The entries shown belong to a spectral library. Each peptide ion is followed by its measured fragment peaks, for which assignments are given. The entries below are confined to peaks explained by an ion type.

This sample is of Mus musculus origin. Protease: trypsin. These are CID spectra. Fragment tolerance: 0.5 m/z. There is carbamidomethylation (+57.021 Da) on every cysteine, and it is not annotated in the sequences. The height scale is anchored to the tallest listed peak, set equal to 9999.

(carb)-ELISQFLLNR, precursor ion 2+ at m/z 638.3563
• 286.1(3161) = b2
• 289.2(8012) = y2
• 371.2(814) = a3
• 399.2(5639) = b3
• 402.3(9804) = y3
• 403.2(1775) = y3 iso1
• 468.3(1971) = b4-H2O
• 486.3(1919) = b4
• 515.3(3418) = y4
• 614.3(1183) = b5
• 629.6(3393) = prec-H2O^2
• 662.4(4904) = y5
• 663.4(931) = y5 iso1
• 761.3(4873) = b6
• 762.4(2986) = b6 iso1
• 860.6(1537) = y7-NH3
• 874.5(9999) = b7
• 877.5(7065) = y7
• 878.5(3095) = y7 iso1
• 987.6(6098) = b8
• 988.6(4306) = b8 iso1
• 1101.6(921) = b9
• 1103.7(884) = y9
Reliability: 90%

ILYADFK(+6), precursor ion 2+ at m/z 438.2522
• 199.2(3689) = a2
• 227.2(3391) = b2
• 300.2(1521) = y2
• 390.2(229) = b3
• 486.3(614) = y4
• 487.3(140) = y4 iso1
• 576.3(1015) = b5
• 577.2(304) = b5 iso1
• 649.3(9999) = y5
• 650.2(2639) = y5 iso1
• 762.4(532) = y6
• 763.3(157) = y6 iso1
Reliability: 99%

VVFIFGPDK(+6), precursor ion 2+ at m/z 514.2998
• 171.2(2102) = a2
• 199.1(3249) = b2
• 346.3(1788) = b3
• 422.2(2483) = y4
• 431.4(781) = a4
• 459.2(1651) = b4
• 569.3(2359) = y5
• 570.2(690) = y5 iso1
• 606.3(876) = b5
• 682.5(2737) = y6
• 683.3(777) = y6 iso1
• 829.4(9999) = y7
• 830.4(4480) = y7 iso1
Reliability: 99%

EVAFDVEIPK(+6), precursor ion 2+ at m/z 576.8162
• 211.1(969) = b2-H2O
• 250.3(6235) = y2
• 282.1(966) = b3-H2O
• 363.4(1030) = y3
• 429.2(4111) = b4-H2O
• 430.2(1523) = b4-H2O iso1
• 492.3(2658) = y4
• 544.2(1471) = b5-H2O
• 568.0(3152) = prec-H2O^2
• 591.3(1946) = y5
• 643.3(1095) = b6-H2O
• 706.4(9999) = y6
• 707.3(3444) = y6 iso1
• 772.3(1449) = b7-H2O
• 853.5(1771) = y7
• 885.4(5566) = b8-H2O
• 886.4(2759) = b8-H2O iso1
• 903.5(1344) = b8
• 924.6(2189) = y8
Reliability: 99%